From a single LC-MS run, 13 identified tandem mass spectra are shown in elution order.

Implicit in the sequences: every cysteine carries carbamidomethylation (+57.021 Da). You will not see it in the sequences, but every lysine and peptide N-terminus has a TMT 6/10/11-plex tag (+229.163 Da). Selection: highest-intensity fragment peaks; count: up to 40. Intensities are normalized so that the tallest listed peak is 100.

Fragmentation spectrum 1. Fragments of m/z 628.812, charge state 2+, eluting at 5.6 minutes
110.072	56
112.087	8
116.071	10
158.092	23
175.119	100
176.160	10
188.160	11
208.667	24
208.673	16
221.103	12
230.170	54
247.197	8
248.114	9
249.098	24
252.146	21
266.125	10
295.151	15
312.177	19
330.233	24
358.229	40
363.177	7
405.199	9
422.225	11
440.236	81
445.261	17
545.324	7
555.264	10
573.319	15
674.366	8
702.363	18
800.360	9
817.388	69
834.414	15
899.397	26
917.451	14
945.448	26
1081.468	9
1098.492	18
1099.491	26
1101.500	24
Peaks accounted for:
  175.119 y1 +R
  312.177 y2 +H
  440.236 y3 +Q
  555.264 y4 +D
  899.397 y7 +SQE
  358.229 b1 +Q
  445.261 b2 +S
  573.319 b3 +Q
  702.363 b4 +E
  817.388 b5 +D
  945.448 b6 +Q
  158.092 y1-NH3
  295.151 y2-NH3
  422.225 y3-H2O
  800.360 b5-NH3
  330.233 a1
  545.324 a3
  674.366 a4
  917.451 a6
  266.125 QH internal
  110.072 Imm-H
  112.087 Imm-R-NH3
  230.170 whole tag
Possible identities:
1. QSQEDQHR, firm
Bonds covered: 7 of 7 | Neutral mass: 1255.609 Da | Stretches of unproven order: none

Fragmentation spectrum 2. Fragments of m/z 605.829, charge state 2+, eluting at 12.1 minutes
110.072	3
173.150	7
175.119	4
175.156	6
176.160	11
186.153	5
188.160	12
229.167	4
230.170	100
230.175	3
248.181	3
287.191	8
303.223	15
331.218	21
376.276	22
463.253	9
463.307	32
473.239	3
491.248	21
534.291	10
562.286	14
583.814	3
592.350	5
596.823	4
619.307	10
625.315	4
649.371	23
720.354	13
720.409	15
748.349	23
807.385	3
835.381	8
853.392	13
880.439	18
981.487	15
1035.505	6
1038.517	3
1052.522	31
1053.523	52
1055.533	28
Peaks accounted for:
  376.276 y1 +K
  463.307 y2 +S
  592.350 y3 +E
  649.371 y4 +G
  720.409 y5 +A
  880.439 y6 +C
  331.218 b1 +T
  491.248 b2 +C
  562.286 b3 +A
  619.307 b4 +G
  748.349 b5 +E
  835.381 b6 +S
  473.239 b2-H2O
  303.223 a1
  463.253 a2
  534.291 a3
  720.354 a5
  807.385 a6
  596.823 precursor-H2O^2+
  230.170 whole tag
Possible identities:
1. TCAGESK, firm
Bonds covered: 6 of 6 | Neutral mass: 1209.643 Da | Stretches of unproven order: none

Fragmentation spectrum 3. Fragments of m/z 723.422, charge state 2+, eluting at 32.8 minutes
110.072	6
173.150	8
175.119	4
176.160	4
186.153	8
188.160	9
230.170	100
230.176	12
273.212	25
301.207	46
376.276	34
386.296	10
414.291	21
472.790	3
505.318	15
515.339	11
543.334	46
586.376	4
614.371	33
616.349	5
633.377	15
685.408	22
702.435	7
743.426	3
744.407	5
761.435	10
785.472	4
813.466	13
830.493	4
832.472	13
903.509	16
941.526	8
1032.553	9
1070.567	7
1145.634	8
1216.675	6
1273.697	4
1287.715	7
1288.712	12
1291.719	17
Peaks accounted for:
  376.276 y1 +K
  505.318 y2 +E
  633.377 y3 +Q
  761.435 y4 +Q
  832.472 y5 +A
  903.509 y6 +A
  1032.553 y7 +E
  1145.634 y8 +L
  301.207 b1 +A
  414.291 b2 +L
  543.334 b3 +E
  614.371 b4 +A
  685.408 b5 +A
  813.466 b6 +Q
  941.526 b7 +Q
  1070.567 b8 +E
  616.349 y3-NH3
  743.426 y4-H2O
  744.407 y4-NH3
  273.212 a1
  386.296 a2
  515.339 a3
  586.376 a4
  785.472 a6
  230.170 whole tag
Possible identities:
1. ALEAAQQEK, firm
Bonds covered: 8 of 8 | Neutral mass: 1444.829 Da | Stretches of unproven order: none

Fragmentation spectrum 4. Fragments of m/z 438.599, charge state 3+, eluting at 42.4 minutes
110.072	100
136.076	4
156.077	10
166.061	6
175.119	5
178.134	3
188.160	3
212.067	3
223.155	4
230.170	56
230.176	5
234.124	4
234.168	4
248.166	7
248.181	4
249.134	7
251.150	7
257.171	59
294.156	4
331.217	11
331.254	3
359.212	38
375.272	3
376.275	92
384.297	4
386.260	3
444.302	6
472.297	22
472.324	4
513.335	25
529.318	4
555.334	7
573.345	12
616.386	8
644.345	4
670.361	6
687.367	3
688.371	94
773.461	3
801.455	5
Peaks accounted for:
  376.275 y1 +K
  513.335 y2 +H
  257.171 y2^2+
  359.212 b1 +E
  472.297 b2 +L
  573.345 b3 +T
  688.371 b4 +D
  801.455 b5 +L
  555.334 b3-H2O
  670.361 b4-H2O
  331.217 a1
  444.302 a2
  773.461 a5
  223.155 LH-CO internal
  251.150 LH internal
  110.072 Imm-H
  230.170 whole tag
Possible identities:
1. ELTDLHK, firm
Bonds covered: 6 of 6 | Neutral mass: 1312.775 Da | Stretches of unproven order: none

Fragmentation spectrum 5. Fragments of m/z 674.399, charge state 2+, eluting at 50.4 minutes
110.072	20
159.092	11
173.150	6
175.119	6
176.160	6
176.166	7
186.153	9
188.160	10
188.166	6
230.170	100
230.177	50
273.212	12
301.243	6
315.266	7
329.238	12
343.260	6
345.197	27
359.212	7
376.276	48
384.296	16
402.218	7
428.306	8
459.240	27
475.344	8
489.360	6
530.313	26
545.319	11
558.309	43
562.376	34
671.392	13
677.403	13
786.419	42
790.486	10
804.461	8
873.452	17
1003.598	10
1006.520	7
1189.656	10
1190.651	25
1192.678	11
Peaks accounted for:
  376.276 y1 +K
  475.344 y2 +V
  562.376 y3 +S
  677.403 y4 +D
  790.486 y5 +I
  1003.598 y8 +GGV
  345.197 b1 +D
  402.218 b2 +G
  459.240 b3 +G
  558.309 b4 +V
  671.392 b5 +I
  786.419 b6 +D
  873.452 b7 +S
  530.313 a4
  230.170 whole tag
Possible identities:
1. DGGVIDSVK, firm
Bonds covered: 8 of 8 | Neutral mass: 1346.783 Da | Stretches of unproven order: none

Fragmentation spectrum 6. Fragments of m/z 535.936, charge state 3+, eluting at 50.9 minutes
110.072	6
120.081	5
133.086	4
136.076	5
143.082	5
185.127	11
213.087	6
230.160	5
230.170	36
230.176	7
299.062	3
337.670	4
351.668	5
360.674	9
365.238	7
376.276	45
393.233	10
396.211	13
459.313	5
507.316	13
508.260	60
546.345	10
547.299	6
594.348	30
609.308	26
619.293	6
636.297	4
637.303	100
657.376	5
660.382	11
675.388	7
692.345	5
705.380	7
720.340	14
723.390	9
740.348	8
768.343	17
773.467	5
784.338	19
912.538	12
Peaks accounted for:
  376.276 y1 +K
  507.316 y2 +M
  594.348 y3 +S
  723.390 y4 +E
  393.233 b1 +Y
  508.260 b2 +D
  637.303 b3 +E
  784.338 b4 +M[+15.9949]
  705.380 y4-H2O
  619.293 b3-H2O
  720.340 b4-CH4SO
  365.238 a1
  609.308 a3
  136.076 Imm-Y
  230.170 whole tag
Possible identities:
1. YDEM[+15.9949]VESMK, firm
Bonds covered: 8 of 8 | Neutral mass: 1604.786 Da | Stretches of unproven order: none

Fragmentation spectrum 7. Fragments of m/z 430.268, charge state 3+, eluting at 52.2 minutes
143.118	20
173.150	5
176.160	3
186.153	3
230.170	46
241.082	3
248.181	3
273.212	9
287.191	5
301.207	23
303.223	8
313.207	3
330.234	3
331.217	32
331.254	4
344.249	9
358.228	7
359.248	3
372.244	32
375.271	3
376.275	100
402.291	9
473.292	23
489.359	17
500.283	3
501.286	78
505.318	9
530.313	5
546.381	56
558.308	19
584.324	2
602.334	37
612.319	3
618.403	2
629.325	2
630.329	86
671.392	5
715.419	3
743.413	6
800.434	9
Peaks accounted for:
  376.275 y1 +K
  489.359 y2 +I
  546.381 y3 +G
  330.234 y4^2+ +I
  301.207 b1 +A
  372.244 b2 +A
  501.286 b3 +E
  630.329 b4 +E
  743.413 b5 +I
  800.434 b6 +G
  359.248 y1-NH3
  612.319 b4-H2O
  273.212 a1
  344.249 a2
  473.292 a3
  602.334 a4
  715.419 a5
  230.170 whole tag
Possible identities:
1. AAEEIGIK, firm
Bonds covered: 7 of 7 | Neutral mass: 1287.782 Da | Stretches of unproven order: none

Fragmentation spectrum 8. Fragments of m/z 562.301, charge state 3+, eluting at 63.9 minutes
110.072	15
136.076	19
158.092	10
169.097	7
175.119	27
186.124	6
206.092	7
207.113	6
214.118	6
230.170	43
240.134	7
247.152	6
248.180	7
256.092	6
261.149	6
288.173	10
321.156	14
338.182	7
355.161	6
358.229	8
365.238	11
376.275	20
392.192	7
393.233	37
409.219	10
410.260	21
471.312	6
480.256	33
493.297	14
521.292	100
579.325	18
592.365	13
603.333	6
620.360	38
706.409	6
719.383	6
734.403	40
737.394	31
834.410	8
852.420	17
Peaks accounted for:
  175.119 y1 +R
  338.182 y2 +Y
  409.219 y3 +A
  480.256 y4 +A
  579.325 y5 +V
  737.394 y7 +GT
  852.420 y8 +D
  393.233 b1 +Y
  521.292 b2 +Q
  620.360 b3 +V
  734.403 b4 +N
  158.092 y1-NH3
  321.156 y2-NH3
  392.192 y3-NH3
  719.383 y7-H2O
  834.410 y8-H2O
  603.333 b3-NH3
  365.238 a1
  493.297 a2
  592.365 a3
  706.409 a4
  186.124 VN-CO internal
  214.118 VN internal
  136.076 Imm-Y
  230.170 whole tag
Possible identities:
1. YQVNVDGTVAAYR, firm
Bonds covered: 11 of 12 | Neutral mass: 1683.881 Da | Stretches of unproven order: G7-T8

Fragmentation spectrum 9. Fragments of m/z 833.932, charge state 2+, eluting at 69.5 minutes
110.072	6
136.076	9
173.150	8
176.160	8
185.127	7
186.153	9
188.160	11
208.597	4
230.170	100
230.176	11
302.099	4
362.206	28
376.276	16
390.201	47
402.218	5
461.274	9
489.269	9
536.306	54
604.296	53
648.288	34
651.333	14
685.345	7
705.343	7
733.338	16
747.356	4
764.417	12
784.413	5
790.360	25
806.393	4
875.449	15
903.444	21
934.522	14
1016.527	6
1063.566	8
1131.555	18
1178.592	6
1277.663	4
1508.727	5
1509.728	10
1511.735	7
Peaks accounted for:
  376.276 y1 +K
  536.306 y2 +C
  651.333 y3 +D
  764.417 y4 +L
  934.522 y6 +GL
  1063.566 y7 +E
  1178.592 y8 +D
  1277.663 y9 +V
  390.201 b1 +C
  489.269 b2 +V
  604.296 b3 +D
  733.338 b4 +E
  790.360 b5 +G
  903.444 b6 +L
  1016.527 b7 +L
  1131.555 b8 +D
  362.206 a1
  461.274 a2
  705.343 a4
  875.449 a6
  302.099 DEG internal
  230.170 whole tag
Possible identities:
1. CVDEGLLDCK, firm
Bonds covered: 9 of 9 | Neutral mass: 1665.849 Da | Stretches of unproven order: none

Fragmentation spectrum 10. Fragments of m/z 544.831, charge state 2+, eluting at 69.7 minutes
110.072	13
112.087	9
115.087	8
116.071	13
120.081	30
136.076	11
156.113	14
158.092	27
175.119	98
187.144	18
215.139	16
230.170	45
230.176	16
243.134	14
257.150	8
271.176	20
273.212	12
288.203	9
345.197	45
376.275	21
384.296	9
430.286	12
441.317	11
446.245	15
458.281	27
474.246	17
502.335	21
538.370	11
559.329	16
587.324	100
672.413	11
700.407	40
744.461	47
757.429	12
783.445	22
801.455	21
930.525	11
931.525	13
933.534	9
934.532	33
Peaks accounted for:
  175.119 y1 +R
  288.203 y2 +L
  502.335 y4 +LT
  744.461 y6 +IE
  345.197 b1 +D
  458.281 b2 +I
  587.324 b3 +E
  700.407 b4 +L
  801.455 b5 +T
  158.092 y1-NH3
  271.176 y2-NH3
  783.445 b5-H2O
  430.286 a2
  559.329 a3
  672.413 a4
  187.144 LT-CO internal
  215.139 LT internal
  243.134 IE internal
  112.087 Imm-R-NH3
  230.170 whole tag
Possible identities:
1. DIELTLR, firm
Bonds covered: 6 of 6 | Neutral mass: 1087.647 Da | Stretches of unproven order: none

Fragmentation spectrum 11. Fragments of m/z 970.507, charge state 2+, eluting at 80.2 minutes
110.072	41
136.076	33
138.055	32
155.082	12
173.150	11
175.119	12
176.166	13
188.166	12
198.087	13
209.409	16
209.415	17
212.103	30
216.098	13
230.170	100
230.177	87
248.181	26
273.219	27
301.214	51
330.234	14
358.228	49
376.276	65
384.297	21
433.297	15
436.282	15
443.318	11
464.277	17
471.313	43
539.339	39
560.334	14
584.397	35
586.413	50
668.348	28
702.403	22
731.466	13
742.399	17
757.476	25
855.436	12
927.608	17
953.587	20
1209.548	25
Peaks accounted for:
  175.119 y1 +R
  668.348 y7
  1209.548 y12
  358.228 b1 +Q
  471.313 b2 +L
  584.397 b3 +L
  731.466 b4 +F
  330.234 a1
  443.318 a2
  230.170 whole tag
Possible identities:
1. QLLFPAEEDNGAGPPR, good
Bonds covered: 6 of 15 | Neutral mass: 1938.999 Da | Stretches of unproven order: P5-D9, N10-P15

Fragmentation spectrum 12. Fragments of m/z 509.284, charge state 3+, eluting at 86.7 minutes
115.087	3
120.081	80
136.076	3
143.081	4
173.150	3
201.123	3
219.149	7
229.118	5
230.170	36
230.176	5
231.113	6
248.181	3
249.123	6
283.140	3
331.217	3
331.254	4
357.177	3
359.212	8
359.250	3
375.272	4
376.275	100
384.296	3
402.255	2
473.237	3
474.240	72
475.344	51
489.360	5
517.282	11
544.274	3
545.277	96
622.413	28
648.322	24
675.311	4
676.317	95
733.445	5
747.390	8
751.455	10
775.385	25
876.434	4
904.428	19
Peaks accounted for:
  376.275 y1 +K
  475.344 y2 +V
  622.413 y3 +F
  751.455 y4 +E
  359.212 b1 +E
  474.240 b2 +D
  545.277 b3 +A
  676.317 b4 +M
  775.385 b5 +V
  904.428 b6 +E
  359.250 y1-NH3
  733.445 y4-H2O
  331.217 a1
  517.282 a3
  648.322 a4
  747.390 a5
  876.434 a6
  201.123 VE-CO internal
  229.118 VE internal
  120.081 Imm-F
  230.170 whole tag
Possible identities:
1. EDAMVEFVK, firm
Bonds covered: 8 of 8 | Neutral mass: 1524.830 Da | Stretches of unproven order: none

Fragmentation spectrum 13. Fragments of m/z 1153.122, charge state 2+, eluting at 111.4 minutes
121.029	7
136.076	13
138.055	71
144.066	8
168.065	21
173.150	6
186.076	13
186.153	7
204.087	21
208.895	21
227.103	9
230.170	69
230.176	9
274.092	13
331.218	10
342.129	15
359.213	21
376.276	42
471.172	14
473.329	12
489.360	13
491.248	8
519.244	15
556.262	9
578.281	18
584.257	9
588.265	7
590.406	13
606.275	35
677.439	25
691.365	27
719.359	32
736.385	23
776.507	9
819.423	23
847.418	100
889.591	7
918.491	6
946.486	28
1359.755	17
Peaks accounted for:
  376.276 y1 +K
  489.360 y2 +L
  590.406 y3 +T
  677.439 y4 +S
  776.507 y5 +V
  889.591 y6 +L
  1359.755 y10
  359.213 b1 +E
  519.244 b2 +C
  606.275 b3 +S
  719.359 b4 +L
  847.418 b5 +Q
  946.486 b6 +V
  588.265 b3-H2O
  331.218 a1
  491.248 a2
  578.281 a3
  691.365 a4
  819.423 a5
  918.491 a6
  227.103 PE internal
  342.129 PED internal
  471.172 PEDE internal
  584.257 PEDEL internal
  230.170 whole tag
Possible identities:
1. ECSLQVPEDELVSTLK, firm
Bonds covered: 12 of 15 | Neutral mass: 2304.229 Da | Stretches of unproven order: P7-E10

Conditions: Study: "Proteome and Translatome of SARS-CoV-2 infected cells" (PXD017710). The sample comes from Homo sapiens. Sample details: run type: fraction series; material: cells; fraction: 3. Protease used: trypsin. For these measurements the instrument was Q Exactive HF and fragmentation was done by HCD.